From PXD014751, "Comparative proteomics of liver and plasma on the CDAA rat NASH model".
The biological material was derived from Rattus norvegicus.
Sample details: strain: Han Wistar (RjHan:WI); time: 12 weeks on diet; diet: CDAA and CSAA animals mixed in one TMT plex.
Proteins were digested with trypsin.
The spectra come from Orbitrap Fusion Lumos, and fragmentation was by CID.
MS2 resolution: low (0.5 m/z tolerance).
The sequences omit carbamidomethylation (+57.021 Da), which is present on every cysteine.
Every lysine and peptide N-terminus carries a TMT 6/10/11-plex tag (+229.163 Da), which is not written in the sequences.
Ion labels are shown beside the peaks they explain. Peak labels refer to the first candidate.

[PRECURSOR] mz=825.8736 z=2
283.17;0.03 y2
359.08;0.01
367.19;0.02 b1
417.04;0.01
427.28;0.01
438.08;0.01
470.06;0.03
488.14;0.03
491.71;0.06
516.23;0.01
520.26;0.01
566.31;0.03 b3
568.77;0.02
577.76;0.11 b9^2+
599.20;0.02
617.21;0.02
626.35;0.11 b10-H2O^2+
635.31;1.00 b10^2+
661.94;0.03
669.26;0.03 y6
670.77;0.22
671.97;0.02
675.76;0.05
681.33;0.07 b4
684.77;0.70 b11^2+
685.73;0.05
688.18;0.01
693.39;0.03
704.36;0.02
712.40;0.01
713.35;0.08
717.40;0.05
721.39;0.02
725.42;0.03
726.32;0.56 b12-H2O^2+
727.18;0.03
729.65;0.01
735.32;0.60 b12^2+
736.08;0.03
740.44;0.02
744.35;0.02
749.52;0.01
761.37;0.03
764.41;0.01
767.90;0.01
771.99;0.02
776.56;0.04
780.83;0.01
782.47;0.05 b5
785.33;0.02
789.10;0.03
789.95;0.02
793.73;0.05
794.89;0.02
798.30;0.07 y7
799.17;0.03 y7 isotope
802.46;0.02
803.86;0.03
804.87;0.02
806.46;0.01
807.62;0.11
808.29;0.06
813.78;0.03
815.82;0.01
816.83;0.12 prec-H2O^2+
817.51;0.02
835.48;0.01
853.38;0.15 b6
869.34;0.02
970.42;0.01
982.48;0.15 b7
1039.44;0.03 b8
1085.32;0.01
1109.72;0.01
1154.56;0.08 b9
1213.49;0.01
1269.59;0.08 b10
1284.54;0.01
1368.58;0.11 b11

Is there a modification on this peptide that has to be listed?
No modification to report.

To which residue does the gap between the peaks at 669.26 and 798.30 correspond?
The distance between the peaks is 129.04, which fits the residue mass of glutamate (E), 129.04.

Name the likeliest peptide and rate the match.
1) HAQDTAEGDDVTY 0.99

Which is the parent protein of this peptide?
CTTNBP2 N-terminal like (Cttnbp2nl, A0ABK0LXY2), residues 160 to 172.

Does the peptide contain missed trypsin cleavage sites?
There are none.

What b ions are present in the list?
b1, b3, b4, b5, b6, b7, b8, b9, b10, b11 and b12.